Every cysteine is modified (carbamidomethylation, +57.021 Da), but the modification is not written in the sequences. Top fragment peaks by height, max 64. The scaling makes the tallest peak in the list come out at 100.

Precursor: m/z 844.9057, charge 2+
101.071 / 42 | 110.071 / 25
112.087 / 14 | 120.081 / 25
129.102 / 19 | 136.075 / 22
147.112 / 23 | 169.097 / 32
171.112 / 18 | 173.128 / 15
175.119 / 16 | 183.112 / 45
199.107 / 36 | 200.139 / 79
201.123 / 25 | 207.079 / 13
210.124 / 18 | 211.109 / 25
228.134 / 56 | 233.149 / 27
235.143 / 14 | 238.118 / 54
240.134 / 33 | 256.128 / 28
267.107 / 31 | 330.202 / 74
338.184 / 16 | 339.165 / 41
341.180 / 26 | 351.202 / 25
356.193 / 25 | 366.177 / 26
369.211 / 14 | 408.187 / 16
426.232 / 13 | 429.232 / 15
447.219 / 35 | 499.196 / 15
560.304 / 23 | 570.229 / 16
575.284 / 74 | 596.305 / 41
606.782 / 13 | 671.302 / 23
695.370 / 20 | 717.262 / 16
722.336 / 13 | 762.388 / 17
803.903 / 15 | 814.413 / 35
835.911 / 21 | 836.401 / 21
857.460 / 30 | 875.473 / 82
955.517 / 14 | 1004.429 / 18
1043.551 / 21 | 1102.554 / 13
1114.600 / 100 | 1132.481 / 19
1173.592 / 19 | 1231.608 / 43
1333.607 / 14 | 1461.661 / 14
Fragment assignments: 233.149 is y2, 330.202 is y3, 596.305 is y5, 695.370 is y6, 955.517 is y8, 1102.554 is y9, 1173.592 is y10, 1333.607 is y11, 228.134 is b2, 356.193 is b3, 722.336 is y12-H2O^2, 210.124 is b2-H2O, 211.109 is b2-NH3, 338.184 is b3-H2O, 339.165 is b3-NH3, 499.196 is b4-NH3, 570.229 is b5-NH3, 717.262 is b6-NH3, 606.782 is b10-H2O^2, 671.302 is b11-H2O^2, 101.071 is a1, 200.139 is a2, 835.911 is precursor-H2O^2, 836.401 is precursor-NH3^2, 171.112 is int. PT-CO, 199.107 is int. PT, 267.107 is int. HQ[Deamidated], 366.177 is int. VHQ[Deamidated], 110.071 is imm(H), 120.081 is imm(F)
Leading candidate: QVQCAM[Oxidation]FIVHQ[Deamidated]PTL
Estimated confidence: very likely
Mods: oxidation on M6 and deamidation on Q11
Backbone bonds with an ion: 9 of 13
Protein match: Ribulose bisphosphate carboxylase small subunit, chloroplastic (RBCS, A0A176W791)
Protein's organism: Marchantia polymorpha
Observed mass: 1687.797 Da

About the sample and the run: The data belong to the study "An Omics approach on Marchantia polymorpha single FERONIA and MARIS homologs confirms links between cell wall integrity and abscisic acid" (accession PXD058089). Derived from Marchantia polymorpha. Sample details: run type: fraction series; material: thallus with rhizoids; pooled conditions: Tak-1, Tak-2, Mpfer-1, Mpmri-1; extract: strong cation exchange fractionation; fraction: SCX fraction 5. Proteins were cut into peptides with trypsin. MS instrument: Q Exactive Plus | fragmentation: HCD.